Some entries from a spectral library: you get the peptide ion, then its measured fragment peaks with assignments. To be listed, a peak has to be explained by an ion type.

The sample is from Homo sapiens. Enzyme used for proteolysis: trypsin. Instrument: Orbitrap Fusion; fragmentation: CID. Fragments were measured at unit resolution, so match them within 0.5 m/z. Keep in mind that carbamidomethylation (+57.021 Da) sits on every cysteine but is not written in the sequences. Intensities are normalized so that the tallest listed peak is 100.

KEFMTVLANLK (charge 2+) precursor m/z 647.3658
(445.25,15%) (y4) | (558.31,14%) (y5) | (638.61,100%) (p-H2O 2+) | (736.45,17%) (b6) | (758.42,27%) (y7)
(849.34,16%) (b7) | (889.43,16%) (y8) | (1036.54,66%) (y9) | (1037.54,36%) (y9 isotope) | (1147.51,15%) (b10)
(1165.52,49%) (y10) | (1166.49,37%) (y10 isotope)
Certainty: confident